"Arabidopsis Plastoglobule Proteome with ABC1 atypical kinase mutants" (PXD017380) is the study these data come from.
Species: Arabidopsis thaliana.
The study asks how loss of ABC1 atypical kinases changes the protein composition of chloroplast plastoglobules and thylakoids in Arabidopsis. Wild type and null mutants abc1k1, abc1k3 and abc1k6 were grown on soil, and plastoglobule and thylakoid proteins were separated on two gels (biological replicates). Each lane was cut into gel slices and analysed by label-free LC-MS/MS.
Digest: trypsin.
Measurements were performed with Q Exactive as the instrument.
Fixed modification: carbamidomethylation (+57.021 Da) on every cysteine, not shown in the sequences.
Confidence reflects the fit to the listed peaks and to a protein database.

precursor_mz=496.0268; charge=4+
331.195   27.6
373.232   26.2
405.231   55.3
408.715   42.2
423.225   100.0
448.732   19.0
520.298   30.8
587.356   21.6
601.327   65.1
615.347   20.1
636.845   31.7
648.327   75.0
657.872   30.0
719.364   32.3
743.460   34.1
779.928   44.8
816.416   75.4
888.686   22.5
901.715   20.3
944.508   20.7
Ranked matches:
1. HATIPFKLEKPASTESPK 99%
Modifications: none | Share of listed intensity explained: 57% | Bond coverage: 9 of 17 | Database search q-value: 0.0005 | Stretches of unproven order: A2-I4, K7-E9, S13-E15, S16-K18
Peak annotations:
331.195   27.6 y3
373.232   26.2 unknown
405.231   55.3 b4-H2O
408.715   42.2 y8^2
423.225   100.0 unknown
448.732   19.0 unknown
520.298   30.8 b5
587.356   21.6 unknown
601.327   65.1 unknown
615.347   20.1 y17^3
636.845   31.7 unknown
648.327   75.0 y6
657.872   30.0 y12^2
719.364   32.3 y7
743.460   34.1 unknown
779.928   44.8 y14^2
816.416   75.4 y8
888.686   22.5 unknown
901.715   20.3 unknown
944.508   20.7 y9